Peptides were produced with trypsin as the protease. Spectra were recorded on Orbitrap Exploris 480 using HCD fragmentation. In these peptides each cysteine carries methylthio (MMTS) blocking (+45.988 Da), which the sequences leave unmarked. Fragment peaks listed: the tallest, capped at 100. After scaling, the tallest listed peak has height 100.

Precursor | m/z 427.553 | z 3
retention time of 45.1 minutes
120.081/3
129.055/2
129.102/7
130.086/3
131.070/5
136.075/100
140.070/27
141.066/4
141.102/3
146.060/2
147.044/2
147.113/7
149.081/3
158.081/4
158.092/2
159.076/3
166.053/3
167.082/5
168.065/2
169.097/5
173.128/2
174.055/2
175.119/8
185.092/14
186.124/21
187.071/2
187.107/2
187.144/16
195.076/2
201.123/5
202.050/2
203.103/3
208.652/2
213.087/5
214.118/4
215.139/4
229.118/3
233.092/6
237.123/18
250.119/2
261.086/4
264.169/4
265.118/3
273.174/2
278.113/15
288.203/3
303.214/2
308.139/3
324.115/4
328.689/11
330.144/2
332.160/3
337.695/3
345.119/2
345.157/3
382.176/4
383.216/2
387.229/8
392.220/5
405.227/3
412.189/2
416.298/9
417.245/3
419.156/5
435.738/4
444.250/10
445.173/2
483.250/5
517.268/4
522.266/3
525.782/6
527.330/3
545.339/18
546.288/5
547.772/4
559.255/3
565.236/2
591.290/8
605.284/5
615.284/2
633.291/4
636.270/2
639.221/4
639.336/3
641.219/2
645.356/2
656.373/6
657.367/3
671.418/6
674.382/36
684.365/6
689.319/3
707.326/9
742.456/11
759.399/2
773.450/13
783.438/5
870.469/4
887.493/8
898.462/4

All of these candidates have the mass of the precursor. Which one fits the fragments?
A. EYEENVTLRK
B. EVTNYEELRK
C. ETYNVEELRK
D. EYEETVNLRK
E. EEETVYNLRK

Answer: C

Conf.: very high
Assigned peaks: 129.102: y1-18; 130.086: y1-17; 136.075: imm Y; 147.113: y1; 186.124: internal NV-28; 201.123: internal VE-28; 203.103: a2; 208.652: y3(2+); 213.087: b2-18; 214.118: internal NV; 229.118: internal VE; 237.123: internal TY-28; 250.119: internal YN-28; 264.169: y4-18(2+); 265.118: internal TY; 273.174: y4(2+); 278.113: internal YN; 303.214: y2; 328.689: y5-18(2+); 337.695: y5(2+); 387.229: y6(2+); 416.298: y3; 435.738: y7-17(2+); 444.250: y7(2+); 517.268: y8-17(2+); 525.782: y8(2+); 527.330: y4-18; 545.339: y4; 559.255: b9-17(2+); 656.373: y5-18; 674.382: y5; 773.450: y6; 870.469: y7-17; 887.493: y7